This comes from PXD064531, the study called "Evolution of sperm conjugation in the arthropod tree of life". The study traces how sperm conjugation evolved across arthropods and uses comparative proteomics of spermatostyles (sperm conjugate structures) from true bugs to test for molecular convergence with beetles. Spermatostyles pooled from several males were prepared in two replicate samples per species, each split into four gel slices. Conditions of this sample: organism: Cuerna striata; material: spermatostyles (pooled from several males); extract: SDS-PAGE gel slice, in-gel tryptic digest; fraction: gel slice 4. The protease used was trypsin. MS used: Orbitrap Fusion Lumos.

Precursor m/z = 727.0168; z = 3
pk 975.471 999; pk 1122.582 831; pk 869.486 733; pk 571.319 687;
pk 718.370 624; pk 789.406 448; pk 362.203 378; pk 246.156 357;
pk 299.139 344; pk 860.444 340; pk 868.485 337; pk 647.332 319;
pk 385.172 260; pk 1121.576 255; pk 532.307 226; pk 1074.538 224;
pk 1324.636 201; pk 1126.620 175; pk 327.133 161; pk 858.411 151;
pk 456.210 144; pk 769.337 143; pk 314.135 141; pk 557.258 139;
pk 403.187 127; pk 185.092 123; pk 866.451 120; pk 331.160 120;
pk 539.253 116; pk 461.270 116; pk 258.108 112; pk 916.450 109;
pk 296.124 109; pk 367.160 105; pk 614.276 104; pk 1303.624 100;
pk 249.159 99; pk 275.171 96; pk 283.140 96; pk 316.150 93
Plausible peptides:
  ETTAATTEAGATVDAAADAVSGAK (confidence 0.99)
PTMs: none
Elemental formula: C88H147N25O39
Mass error: -0.1 ppm
Cleavages seen: 10 of 23
Protein match: Uncharacterized protein (g.39441, A0A1B6EKB6)
Position in protein: 52-75
Observed mass: 2178.029 Da
Assigned peaks:
pk 975.471 999 y11; pk 1122.582 831 unassigned; pk 869.486 733 unassigned; pk 571.319 687 unassigned;
pk 718.370 624 y8; pk 789.406 448 y9; pk 362.203 378 y4; pk 246.156 357 unassigned;
pk 299.139 344 unassigned; pk 860.444 340 y10; pk 868.485 337 unassigned; pk 647.332 319 y7;
pk 385.172 260 b4-18; pk 1121.576 255 unassigned; pk 532.307 226 y6; pk 1074.538 224 y12;
pk 1324.636 201 unassigned; pk 1126.620 175 unassigned; pk 327.133 161 unassigned; pk 858.411 151 unassigned;
pk 456.210 144 b5-18; pk 769.337 143 unassigned; pk 314.135 141 b3-18; pk 557.258 139 b6-18;
pk 403.187 127 unassigned; pk 185.092 123 unassigned; pk 866.451 120 unassigned; pk 331.160 120 unassigned;
pk 539.253 116 unassigned; pk 461.270 116 y5; pk 258.108 112 internal EAG; pk 916.450 109 unassigned;
pk 296.124 109 unassigned; pk 367.160 105 unassigned; pk 614.276 104 unassigned; pk 1303.624 100 unassigned;
pk 249.159 99 unassigned; pk 275.171 96 y3; pk 283.140 96 unassigned; pk 316.150 93 internal TVD